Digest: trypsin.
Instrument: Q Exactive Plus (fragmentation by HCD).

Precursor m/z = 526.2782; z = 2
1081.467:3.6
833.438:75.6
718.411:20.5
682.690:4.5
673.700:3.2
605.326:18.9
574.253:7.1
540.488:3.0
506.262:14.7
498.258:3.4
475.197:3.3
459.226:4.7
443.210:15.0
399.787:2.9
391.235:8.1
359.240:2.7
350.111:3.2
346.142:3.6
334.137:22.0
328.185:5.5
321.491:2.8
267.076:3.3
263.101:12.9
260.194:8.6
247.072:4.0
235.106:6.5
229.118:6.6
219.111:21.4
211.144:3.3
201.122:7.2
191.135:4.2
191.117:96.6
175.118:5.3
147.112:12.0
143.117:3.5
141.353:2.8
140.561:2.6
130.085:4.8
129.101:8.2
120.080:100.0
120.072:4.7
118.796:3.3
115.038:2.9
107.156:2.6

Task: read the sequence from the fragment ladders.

For the precursor at m/z 526.2782 in charge state 2+, the neutral mass is 1050.542 Da.

y fragments, read from the C-terminus, starting with one water and one proton (19.018):
y1 147.112: +128.094 = K
y2 260.194: +113.082 = L/I
y3 391.235: +131.041 = M
y4 506.262: +115.027 = D
y5 605.326: +99.064 = V
y6 718.411: +113.085 = L/I
y7 833.438: +115.027 = D
Beyond the last y ion, up to the whole peptide (MH+): 218.11 = possibly A + F (order not shown)

b series, N-terminal residue first, counted from a proton (1.007):
b2 219.111: +218.104 = possibly A + F (order not shown)
b3 334.137: +115.026 = D

Reading, N- to C-terminus: [218.104 Da]DLVDMLK (unresolved stretches are given as masses). Leu and Ile weigh the same, so both are written L.

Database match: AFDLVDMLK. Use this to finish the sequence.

- AF: calculated 218.106, observed 218.104
Whole peptide: calculated 1050.542 Da, measured 1050.542.

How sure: very high, 99%
Fragment annotation:
m/z 120.080: F immonium
m/z 129.101: y1-H2O+
m/z 130.085: y1-NH3+
m/z 147.112: y1+
m/z 191.117: a2+
m/z 201.122: int(DL-CO)
m/z 219.111: b2+
m/z 229.118: int(DL)
m/z 235.106: int(FD-CO)
m/z 247.072: int(DM)
m/z 260.194: y2+
m/z 263.101: int(FD)
m/z 328.185: int(DLV)
m/z 334.137: b3+
m/z 346.142: int(VDM)
m/z 391.235: y3+
m/z 443.210: int(DLVD)
m/z 459.226: int(LVDM)
m/z 506.262: y4+
m/z 605.326: y5+
m/z 718.411: y6+
m/z 833.438: y7+